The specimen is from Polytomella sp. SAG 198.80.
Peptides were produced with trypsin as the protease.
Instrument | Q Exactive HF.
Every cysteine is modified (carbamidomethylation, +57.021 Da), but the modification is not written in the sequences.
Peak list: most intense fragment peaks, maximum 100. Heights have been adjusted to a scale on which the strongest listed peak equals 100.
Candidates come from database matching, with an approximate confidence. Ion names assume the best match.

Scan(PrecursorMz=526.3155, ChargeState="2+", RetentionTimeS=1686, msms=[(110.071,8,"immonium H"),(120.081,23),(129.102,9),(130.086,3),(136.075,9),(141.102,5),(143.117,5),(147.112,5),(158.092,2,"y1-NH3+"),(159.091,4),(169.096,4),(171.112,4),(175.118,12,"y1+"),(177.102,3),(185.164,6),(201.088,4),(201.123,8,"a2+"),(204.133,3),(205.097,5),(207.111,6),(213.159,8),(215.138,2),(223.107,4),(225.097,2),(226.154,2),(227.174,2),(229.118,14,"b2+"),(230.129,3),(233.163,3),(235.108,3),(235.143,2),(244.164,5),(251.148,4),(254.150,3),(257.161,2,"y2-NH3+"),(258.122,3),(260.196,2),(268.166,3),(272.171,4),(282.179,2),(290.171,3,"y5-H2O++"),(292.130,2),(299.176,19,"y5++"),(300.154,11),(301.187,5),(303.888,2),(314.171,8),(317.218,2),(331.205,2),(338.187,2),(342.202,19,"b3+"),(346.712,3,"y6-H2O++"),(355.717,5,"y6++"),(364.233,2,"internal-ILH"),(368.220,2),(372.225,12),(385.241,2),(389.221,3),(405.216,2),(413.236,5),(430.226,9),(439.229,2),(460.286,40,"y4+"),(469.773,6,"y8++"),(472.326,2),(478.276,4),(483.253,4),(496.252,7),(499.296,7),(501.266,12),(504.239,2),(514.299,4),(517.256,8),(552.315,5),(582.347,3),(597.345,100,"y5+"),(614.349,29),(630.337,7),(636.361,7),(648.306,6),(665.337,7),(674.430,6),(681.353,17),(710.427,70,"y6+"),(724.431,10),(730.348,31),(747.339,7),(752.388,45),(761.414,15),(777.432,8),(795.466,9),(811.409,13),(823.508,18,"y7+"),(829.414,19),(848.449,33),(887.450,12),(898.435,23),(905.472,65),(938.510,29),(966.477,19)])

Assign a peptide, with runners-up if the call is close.
LDILHSVVR
Reliability: near certain

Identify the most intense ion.
The m/z 597.345 peak is y5+, meaning the last 5 residues (HSVVR), charge 1+.